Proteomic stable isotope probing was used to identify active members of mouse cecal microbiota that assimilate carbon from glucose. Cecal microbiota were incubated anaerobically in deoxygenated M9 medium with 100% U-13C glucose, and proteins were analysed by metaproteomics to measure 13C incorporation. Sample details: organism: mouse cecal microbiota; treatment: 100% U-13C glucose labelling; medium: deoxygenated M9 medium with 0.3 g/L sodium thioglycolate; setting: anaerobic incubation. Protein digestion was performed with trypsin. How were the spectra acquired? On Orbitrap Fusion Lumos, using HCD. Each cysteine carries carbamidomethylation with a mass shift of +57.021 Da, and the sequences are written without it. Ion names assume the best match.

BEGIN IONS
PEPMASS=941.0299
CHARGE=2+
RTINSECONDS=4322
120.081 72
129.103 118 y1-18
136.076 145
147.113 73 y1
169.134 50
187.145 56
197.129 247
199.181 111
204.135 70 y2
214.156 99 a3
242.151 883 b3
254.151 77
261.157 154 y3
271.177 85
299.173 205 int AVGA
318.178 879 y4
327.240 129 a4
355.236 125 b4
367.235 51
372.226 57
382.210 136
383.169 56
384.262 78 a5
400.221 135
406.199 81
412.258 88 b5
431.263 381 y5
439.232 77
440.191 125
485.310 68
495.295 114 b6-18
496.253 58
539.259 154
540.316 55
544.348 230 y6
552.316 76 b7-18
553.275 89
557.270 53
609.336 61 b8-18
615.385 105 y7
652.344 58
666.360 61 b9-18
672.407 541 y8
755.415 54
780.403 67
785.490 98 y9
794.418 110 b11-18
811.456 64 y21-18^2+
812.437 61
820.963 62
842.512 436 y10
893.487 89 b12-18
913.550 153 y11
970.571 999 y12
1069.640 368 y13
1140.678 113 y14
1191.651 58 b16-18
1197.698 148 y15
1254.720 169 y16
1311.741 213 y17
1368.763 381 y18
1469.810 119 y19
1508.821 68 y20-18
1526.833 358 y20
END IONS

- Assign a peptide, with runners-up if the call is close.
  GALIGTGGGGAVGAGIGALIGGGK
Est. probability: 0.99
Not ruled out: none

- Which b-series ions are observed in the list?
  b3, b4 and b5.

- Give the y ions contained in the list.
  y1, y2, y3, y4, y5, y6, y7, y8, y9, y10, y11, y12, y13, y14, y15, y16, y17, y18, y19 and y20.